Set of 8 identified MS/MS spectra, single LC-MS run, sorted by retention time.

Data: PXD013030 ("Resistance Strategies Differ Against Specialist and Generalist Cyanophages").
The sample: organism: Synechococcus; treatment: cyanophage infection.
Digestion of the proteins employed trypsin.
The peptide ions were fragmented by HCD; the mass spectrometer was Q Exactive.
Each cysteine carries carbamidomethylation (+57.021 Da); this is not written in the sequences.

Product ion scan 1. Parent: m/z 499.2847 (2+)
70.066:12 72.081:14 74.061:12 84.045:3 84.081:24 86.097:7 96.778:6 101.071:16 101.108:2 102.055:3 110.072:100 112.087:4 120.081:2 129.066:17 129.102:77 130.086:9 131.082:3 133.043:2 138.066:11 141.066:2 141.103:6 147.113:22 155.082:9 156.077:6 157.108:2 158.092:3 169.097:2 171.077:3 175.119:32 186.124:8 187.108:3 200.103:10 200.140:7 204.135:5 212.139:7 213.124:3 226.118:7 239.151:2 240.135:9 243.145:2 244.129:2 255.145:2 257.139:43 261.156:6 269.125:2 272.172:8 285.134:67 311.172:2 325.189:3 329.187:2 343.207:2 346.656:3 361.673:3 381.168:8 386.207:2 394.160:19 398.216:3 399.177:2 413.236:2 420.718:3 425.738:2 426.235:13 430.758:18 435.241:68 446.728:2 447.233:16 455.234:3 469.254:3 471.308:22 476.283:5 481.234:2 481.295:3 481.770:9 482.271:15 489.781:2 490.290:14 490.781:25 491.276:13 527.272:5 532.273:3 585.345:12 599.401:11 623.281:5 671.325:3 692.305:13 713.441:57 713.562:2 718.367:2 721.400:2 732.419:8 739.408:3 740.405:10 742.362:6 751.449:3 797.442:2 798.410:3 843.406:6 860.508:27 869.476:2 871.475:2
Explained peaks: {"immonium P": 70.066, "immonium K-NH3": 84.081, "immonium K": 101.108, "immonium H": 110.072, "immonium R-NH3": 112.087, "immonium F": 120.081, "y1-H2O": 129.102, "y1-NH3": 130.086, "internal-PA-CO": 141.103, "y1": 147.113, "internal-PA": 169.097, "internal-NK": 243.145, "a2": 257.139, "b2": 285.134, "b3-H2O": 381.168, "b3": 399.177, "b7++": 426.235, "y7++": 430.758, "y4": 471.308, "b4": 527.272, "y5": 599.401, "y6": 713.441, "y7": 860.508}
Best candidate: HFNKPARK (85%)

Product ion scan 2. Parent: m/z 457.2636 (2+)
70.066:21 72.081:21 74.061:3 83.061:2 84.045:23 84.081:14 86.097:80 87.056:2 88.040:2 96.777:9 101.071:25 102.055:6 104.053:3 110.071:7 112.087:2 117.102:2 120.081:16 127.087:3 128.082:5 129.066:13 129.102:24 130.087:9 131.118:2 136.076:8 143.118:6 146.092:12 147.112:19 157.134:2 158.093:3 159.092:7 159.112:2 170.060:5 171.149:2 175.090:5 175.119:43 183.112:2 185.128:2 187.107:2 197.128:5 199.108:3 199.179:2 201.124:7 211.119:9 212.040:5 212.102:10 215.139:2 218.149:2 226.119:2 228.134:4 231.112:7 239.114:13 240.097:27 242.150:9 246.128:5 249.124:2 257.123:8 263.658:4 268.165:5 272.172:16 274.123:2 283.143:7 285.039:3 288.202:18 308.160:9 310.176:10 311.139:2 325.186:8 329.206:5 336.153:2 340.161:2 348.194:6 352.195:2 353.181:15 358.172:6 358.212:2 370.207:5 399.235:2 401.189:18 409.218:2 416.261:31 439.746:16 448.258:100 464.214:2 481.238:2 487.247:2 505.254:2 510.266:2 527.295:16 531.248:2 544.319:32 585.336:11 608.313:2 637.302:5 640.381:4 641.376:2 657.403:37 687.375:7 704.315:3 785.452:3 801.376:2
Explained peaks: {"immonium Q-NH3": 84.045, "immonium L/I": 86.097, "a1": 101.071, "immonium R-NH3": 112.087, "y1-NH3": 158.093, "y1": 175.119, "b2-H2O": 239.114, "b2-NH3": 240.097, "internal-QL": 242.150, "b2": 257.123, "y2": 288.202, "y5++": 329.206, "b3-H2O": 352.195, "b3-NH3": 353.181, "b3": 370.207, "y3-NH3": 399.235, "y3": 416.261, "prec-H2O++": 448.258, "b4-NH3": 481.238, "y4-NH3": 527.295, "y4": 544.319, "b5-H2O": 608.313, "y5-NH3": 640.381, "y5": 657.403}
Best candidate: QQLQQLR (99%)

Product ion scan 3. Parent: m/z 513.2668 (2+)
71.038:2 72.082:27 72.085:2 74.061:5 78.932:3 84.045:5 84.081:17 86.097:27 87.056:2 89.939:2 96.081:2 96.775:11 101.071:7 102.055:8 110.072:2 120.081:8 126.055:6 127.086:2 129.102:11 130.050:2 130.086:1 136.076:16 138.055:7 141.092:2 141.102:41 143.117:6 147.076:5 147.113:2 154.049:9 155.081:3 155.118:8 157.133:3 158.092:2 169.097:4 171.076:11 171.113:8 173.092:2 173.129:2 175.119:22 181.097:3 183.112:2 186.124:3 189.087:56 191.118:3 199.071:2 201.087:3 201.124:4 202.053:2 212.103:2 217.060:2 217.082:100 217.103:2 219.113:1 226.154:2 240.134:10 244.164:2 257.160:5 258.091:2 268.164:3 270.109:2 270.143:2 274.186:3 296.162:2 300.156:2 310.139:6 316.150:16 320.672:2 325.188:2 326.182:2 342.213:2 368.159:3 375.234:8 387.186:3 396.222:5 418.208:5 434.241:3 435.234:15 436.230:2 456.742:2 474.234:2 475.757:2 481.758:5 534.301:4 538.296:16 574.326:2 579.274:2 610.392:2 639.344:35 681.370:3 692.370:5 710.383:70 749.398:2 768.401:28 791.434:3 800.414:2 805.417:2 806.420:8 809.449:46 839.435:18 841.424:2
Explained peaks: {"immonium V": 72.082, "immonium T": 74.061, "immonium E-H2O": 84.045, "immonium E": 102.055, "immonium Y": 136.076, "internal-VA-CO": 143.117, "internal-AT-H2O": 155.081, "y1-NH3": 158.092, "internal-VA": 171.113, "internal-AT": 173.092, "internal-TV-CO": 173.129, "y1": 175.119, "internal-TV-H2O": 183.112, "a2": 189.087, "b2-H2O": 199.071, "internal-TV": 201.124, "b2": 217.082, "y2-NH3": 257.160, "y2": 274.186, "internal-EVA": 300.156, "b3": 316.150, "y3": 375.234, "b4": 387.186, "y7-H2O++": 396.222, "y4": 538.296, "y5": 639.344, "y6-H2O": 692.370, "y6": 710.383, "y7-H2O": 791.434, "y7": 809.449}
Best candidate: SEVATYTVR (99%)

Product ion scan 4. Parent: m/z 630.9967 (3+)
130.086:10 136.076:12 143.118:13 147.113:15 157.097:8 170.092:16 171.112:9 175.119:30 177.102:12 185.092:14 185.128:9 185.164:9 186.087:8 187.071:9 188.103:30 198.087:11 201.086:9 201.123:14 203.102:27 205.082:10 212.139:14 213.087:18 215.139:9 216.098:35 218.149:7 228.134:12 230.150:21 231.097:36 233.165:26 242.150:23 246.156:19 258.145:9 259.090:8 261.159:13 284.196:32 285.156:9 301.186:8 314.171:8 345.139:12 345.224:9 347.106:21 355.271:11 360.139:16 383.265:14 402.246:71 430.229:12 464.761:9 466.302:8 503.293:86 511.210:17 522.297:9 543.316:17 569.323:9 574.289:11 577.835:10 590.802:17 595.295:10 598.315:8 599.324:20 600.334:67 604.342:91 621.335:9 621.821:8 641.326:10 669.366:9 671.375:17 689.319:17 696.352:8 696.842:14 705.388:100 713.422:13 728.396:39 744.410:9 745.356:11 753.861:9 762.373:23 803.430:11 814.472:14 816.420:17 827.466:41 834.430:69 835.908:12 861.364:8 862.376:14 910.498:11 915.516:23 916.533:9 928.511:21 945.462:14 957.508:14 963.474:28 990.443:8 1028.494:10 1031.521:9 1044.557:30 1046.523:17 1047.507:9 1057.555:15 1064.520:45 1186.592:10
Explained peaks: {"internal-VA-CO": 143.118, "internal-GV": 157.097, "internal-VA": 171.112, "y1": 175.119, "internal-TT-H2O": 185.092, "internal-QG": 186.087, "internal-AE": 201.086, "internal-VT": 201.123, "internal-TT": 203.102, "b2-H2O": 212.139, "internal-TE-H2O": 213.087, "internal-GVA": 228.134, "b2": 230.150, "internal-TE": 231.097, "internal-IQ": 242.150, "y2": 246.156, "internal-GVT": 258.145, "internal-EE": 259.090, "internal-QGV": 285.156, "b3": 301.186, "internal-AEI": 314.171, "y3": 345.224, "internal-TEE": 360.139, "y4": 402.246, "b4": 430.229, "b9++": 464.761, "y5": 503.293, "b5": 543.316, "y6": 604.342, "b6": 671.375, "y7": 705.388, "b7": 728.396, "y8-H2O": 816.420, "b8": 827.466, "y8": 834.430, "b9-H2O": 910.498, "b9": 928.511, "y9-H2O": 945.462, "y9": 963.474, "y10-H2O": 1046.523, "y10-NH3": 1047.507, "b10": 1057.555, "y10": 1064.520, "b11": 1186.592}
Best candidate: TKAEIQGVTEETTTGVAR (99%)

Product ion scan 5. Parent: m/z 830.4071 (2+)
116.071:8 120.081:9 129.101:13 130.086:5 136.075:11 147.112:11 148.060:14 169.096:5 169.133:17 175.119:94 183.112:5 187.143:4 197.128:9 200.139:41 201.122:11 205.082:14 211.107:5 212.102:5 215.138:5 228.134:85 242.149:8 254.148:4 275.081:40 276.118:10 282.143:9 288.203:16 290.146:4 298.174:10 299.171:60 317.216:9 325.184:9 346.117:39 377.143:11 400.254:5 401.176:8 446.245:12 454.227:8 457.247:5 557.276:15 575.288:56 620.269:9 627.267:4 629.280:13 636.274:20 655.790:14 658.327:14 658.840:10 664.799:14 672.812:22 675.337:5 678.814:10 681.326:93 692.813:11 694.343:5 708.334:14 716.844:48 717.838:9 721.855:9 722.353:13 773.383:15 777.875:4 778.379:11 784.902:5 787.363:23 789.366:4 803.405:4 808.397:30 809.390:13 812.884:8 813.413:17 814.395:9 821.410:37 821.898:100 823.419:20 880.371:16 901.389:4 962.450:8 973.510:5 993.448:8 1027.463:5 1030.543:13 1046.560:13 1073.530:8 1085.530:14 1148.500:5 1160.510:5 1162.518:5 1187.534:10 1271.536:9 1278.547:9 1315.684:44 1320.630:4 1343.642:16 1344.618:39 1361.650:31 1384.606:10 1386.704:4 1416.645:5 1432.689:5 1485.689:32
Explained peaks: {"internal-AP": 169.096, "internal-PV-CO": 169.133, "y1": 175.119, "internal-VT-H2O": 183.112, "internal-PV": 197.128, "a2": 200.139, "internal-VT": 201.122, "b2-NH3": 211.107, "b2": 228.134, "b3-NH3": 282.143, "y2": 290.146, "internal-PVT": 298.174, "b3": 299.171, "internal-DER": 401.176, "y3": 446.245, "y4-H2O": 557.276, "y4": 575.288, "y11-NH3++": 672.812, "y11++": 681.326, "y12-NH3++": 708.334, "y12++": 716.844, "y13++": 773.383, "y6": 803.405, "prec-H2O++": 821.410, "prec-NH3++": 821.898, "b10": 1085.530, "y9-NH3": 1148.500, "y11-H2O": 1343.642, "y11-NH3": 1344.618, "y11": 1361.650, "y12": 1432.689, "b13": 1485.689}
Best candidate: NLAPVTTCLDERDR (99%)

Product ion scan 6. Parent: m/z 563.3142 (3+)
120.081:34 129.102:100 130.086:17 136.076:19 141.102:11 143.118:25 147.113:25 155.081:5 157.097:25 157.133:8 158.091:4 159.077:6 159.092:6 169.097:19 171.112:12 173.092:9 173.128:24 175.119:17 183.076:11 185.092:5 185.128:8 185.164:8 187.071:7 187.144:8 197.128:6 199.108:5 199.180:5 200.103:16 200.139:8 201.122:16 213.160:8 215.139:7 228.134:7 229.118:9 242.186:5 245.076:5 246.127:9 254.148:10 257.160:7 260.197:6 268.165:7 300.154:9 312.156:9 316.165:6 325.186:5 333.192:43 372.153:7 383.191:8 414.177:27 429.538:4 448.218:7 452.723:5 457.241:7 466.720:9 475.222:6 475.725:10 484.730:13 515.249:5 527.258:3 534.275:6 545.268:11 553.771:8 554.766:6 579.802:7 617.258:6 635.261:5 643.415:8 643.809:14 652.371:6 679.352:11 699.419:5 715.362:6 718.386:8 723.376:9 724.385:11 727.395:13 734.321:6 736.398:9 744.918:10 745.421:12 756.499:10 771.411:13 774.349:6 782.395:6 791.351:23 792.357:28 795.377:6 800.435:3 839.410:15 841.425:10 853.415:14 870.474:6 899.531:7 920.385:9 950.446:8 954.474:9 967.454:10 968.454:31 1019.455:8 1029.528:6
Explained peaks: {"y1-H2O": 129.102, "y1-NH3": 130.086, "y1": 147.113, "b2-NH3": 183.076, "b2": 200.103, "y2-H2O": 242.186, "y2": 260.197, "b9++": 466.720, "b11++": 579.802, "y6": 643.415, "y12++": 652.371, "b13++": 679.352, "y14-NH3++": 736.398, "y14++": 744.918, "y14++ M+1": 745.421, "y7": 756.499, "b15++": 771.411, "b8": 795.377, "y15-NH3++": 800.435}
Best candidate: AQANHTATHLLQAALK (99%)

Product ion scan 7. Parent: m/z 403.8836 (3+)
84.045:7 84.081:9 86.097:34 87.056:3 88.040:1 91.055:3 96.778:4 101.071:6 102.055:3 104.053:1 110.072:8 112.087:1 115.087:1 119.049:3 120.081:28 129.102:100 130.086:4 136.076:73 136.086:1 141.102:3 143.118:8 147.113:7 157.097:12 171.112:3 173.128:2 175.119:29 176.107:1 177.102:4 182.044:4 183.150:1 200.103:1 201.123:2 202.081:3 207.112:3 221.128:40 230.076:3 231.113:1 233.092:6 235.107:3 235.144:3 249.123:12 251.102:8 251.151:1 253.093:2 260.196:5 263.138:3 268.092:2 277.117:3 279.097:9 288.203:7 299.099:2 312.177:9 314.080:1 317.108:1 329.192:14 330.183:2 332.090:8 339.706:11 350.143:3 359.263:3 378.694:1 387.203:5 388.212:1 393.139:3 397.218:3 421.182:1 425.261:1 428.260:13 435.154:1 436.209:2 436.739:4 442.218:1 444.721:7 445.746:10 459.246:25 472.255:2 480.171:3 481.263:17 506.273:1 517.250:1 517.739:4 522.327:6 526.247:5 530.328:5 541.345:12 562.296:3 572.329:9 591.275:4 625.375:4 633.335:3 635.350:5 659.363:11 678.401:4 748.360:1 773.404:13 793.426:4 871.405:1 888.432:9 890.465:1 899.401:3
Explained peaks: {"immonium L/I": 86.097, "immonium D": 88.040, "immonium H": 110.072, "immonium R-NH3": 112.087, "immonium F": 120.081, "y1": 175.119, "a2": 221.128, "b2-H2O": 231.113, "b2": 249.123, "y3": 329.192, "y6++": 339.706, "internal-PDH": 350.143, "y7-H2O++": 388.212, "y7++": 397.218, "internal-APDH": 421.182, "y4": 428.260, "y8-H2O++": 436.739, "y8++": 445.746, "y9-H2O++": 472.255, "y9++": 481.263, "y5": 541.345, "internal-PDHLV": 562.296, "y6": 678.401, "y7": 793.426}
Best candidate: TFAPDHLVPGR (99%)
Likely also present: GVYDNSIFHR [z=3] - b2 157.097, y2 312.177, y3 459.246, y4 572.329, y5 659.363, y6 773.404, y7 888.432

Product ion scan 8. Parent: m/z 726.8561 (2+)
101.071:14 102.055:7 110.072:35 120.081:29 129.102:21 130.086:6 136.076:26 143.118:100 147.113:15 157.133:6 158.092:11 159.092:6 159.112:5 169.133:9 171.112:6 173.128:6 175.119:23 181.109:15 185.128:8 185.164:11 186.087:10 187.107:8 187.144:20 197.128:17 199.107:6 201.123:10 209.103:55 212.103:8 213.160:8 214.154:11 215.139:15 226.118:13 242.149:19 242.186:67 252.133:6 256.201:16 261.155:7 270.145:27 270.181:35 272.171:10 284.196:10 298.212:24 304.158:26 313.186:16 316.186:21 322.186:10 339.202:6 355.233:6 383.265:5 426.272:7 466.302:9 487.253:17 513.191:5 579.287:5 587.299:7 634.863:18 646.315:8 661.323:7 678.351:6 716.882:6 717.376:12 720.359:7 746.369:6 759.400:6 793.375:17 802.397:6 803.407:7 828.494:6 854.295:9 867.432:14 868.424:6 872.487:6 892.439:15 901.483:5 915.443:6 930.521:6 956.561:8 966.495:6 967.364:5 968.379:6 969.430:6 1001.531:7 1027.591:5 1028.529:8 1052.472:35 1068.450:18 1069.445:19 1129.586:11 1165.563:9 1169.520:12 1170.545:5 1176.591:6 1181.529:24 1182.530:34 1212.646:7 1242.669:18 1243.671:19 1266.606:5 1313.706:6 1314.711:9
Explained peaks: {"immonium E": 102.055, "y1-H2O": 129.102, "y1-NH3": 130.086, "y1": 147.113, "a2": 159.112, "b2": 187.107, "y2-H2O": 242.186, "b3-H2O": 270.145, "y6-NH3": 661.323, "y6": 678.351, "y7": 793.375, "y8": 892.439, "y9": 1052.472, "y10": 1165.563, "y11": 1266.606}
Best candidate: VSTICVDEGMTLK (90%)